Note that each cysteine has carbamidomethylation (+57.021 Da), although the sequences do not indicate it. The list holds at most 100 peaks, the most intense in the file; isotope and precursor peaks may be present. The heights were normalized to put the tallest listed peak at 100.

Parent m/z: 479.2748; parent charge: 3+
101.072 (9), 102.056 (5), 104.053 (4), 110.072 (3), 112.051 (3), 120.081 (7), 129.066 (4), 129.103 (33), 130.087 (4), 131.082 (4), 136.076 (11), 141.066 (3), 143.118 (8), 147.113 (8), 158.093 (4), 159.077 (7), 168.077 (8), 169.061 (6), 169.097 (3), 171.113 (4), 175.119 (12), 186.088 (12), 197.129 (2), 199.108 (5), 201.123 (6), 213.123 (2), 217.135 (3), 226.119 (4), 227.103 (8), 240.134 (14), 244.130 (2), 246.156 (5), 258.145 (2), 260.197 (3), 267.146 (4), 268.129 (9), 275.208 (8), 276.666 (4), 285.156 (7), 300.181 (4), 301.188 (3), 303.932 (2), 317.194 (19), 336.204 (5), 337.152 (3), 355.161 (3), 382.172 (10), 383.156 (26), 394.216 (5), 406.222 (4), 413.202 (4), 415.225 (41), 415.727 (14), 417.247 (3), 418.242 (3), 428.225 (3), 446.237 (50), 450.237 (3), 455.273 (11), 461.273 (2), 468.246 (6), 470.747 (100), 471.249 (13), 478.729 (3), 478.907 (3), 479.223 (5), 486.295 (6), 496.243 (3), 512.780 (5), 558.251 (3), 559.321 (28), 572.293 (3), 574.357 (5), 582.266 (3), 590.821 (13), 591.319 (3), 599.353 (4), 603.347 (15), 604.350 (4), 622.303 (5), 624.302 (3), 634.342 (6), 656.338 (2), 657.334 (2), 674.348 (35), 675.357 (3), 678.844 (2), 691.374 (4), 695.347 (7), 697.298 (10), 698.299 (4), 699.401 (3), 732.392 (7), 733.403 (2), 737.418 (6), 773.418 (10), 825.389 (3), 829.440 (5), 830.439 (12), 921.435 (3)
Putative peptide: LRGQPFYAVEKK
Est. probability: 0.90
Modifications: none; Chemical formula: C67H106N18O17; Calculated mass: 1434.7983 Da; Matched intensity: 14%; Backbone bonds with an ion: 6 of 11
Peak identities: 101.07: Q immonium | 102.06: E immonium | 120.08: F immonium | 129.10: y1-H2O+ | 130.09: y1-NH3+ | 136.08: Y immonium | 147.11: y1+ | 275.21: y2+ | 276.67: b5++ | 455.27: b4+ | 486.30: y4-NH3+ | 574.36: y5+ | 699.40: b6+ | 737.42: y6+
Apparently also in the isolation window: QGVDIEAAR, 2+, precursor 479.75. Ions: 175.12: y1+ | 186.09: b2+ | 246.16: y2+ | 285.16: b3+ | 317.19: y3+ | 446.24: y4+ | 559.32: y5+ | 674.35: y6+ | 773.42: y7+ | 830.44: y8+

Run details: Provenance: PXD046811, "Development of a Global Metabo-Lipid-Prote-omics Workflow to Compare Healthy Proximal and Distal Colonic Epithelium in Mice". Sample from Mus musculus. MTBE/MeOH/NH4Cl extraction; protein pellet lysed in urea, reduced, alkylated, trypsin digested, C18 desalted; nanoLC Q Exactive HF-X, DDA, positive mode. Conditions of this sample: genotype: wild type; health: healthy. The proteins underwent trypsin digestion. Recorded with HCD fragmentation (instrument: Q Exactive HF-X).